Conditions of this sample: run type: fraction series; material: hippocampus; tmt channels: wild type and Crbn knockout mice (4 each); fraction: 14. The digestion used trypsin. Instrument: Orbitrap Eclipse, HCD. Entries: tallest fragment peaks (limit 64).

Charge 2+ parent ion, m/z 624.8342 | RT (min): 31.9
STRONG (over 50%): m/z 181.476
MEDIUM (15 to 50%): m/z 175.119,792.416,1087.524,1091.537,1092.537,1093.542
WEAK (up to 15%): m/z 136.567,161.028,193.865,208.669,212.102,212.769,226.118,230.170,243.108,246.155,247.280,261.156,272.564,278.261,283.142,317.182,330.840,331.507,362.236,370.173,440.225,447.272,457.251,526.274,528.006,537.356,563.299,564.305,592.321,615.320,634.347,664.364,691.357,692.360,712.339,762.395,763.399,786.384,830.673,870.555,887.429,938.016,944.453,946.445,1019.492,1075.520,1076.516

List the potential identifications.
[TMTpro]-GTGNASPNAR [very strong]

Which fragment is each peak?
y1	175.119
int(GNA)	243.108
y2	246.155
int(PNA)	283.142
b1	362.236
int(NASP)	370.173
y4-17	440.225
y4	457.251
y5-18	526.274
y6	615.320
b4	634.347
y7-17	712.339
y8	786.384
b6	792.416
y9	887.429

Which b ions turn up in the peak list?
b1, b4 and b6.

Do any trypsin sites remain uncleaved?
Missed cleavages: none.